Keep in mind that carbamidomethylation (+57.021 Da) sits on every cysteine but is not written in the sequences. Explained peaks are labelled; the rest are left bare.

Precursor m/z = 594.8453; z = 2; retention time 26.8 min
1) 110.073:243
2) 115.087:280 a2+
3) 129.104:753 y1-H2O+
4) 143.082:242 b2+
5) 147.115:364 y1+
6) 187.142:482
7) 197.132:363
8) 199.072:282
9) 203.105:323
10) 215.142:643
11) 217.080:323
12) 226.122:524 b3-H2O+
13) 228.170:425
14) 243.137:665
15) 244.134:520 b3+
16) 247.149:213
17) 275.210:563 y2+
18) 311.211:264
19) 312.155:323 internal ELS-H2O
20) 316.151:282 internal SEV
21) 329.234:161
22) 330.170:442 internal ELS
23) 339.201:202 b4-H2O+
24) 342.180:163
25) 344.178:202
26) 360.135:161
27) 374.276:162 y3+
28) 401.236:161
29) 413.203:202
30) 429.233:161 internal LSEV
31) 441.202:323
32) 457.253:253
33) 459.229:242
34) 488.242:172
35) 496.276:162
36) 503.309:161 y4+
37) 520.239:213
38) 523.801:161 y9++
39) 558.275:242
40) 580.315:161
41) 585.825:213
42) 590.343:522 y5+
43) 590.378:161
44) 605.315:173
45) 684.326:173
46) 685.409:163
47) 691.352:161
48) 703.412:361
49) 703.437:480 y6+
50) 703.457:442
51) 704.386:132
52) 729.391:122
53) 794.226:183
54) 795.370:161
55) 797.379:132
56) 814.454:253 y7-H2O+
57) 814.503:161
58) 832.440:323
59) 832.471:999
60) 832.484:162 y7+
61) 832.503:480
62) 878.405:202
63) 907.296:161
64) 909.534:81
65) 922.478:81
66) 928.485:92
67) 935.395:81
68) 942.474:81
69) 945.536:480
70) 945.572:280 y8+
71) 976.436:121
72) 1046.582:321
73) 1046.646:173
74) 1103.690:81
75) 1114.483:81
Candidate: AATLELSEVKK 0.99
Chemical formula: C52H93N13O18 | Theoretical neutral mass: 1187.6762 Da | Explained intensity: 33% | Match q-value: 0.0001 | Residues whose order the peaks leave open: none

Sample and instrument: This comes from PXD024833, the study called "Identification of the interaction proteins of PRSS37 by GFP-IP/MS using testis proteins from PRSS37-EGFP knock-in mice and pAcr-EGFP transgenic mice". The sample analysed here came from Mus musculus. Protease for the digest: trypsin. The instrument in this experiment was TripleTOF 5600.